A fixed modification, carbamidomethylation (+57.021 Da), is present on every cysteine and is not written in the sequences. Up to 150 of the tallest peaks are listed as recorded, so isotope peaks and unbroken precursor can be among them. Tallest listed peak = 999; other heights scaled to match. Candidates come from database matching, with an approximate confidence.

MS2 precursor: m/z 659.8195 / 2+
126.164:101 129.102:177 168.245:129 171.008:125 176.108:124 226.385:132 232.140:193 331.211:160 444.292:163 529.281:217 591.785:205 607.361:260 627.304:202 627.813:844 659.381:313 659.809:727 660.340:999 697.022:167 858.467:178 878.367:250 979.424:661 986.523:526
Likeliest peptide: M(+15.99)NAGANHYIVGR (confidence 0.99)
Error: -0.3 ppm; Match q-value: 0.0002; Order not fixed by the main ion series: M1-N2, G4-A5, N6-H7, G11-R12
What each peak is: {"232.14": "y2", "331.21": "y3", "444.29": "y4", "607.36": "y5", "858.47": "y7", "986.52": "y9", "529.28": "y10++"}

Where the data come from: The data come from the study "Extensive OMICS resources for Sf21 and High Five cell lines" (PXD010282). The study covers Spodoptera frugiperda and Trichoplusia ni. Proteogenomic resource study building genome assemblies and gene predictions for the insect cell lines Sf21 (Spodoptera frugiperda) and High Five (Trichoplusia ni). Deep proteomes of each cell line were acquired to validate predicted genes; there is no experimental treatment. Sample conditions: strain: High Five; material: cells; extract: tryptic peptides, high pH reversed-phase prefractionated; method: MaxQuant Andromeda peak list, HCD FTMS. Proteolysis was carried out with trypsin. Note that fragments of known charge are reported as if singly charged.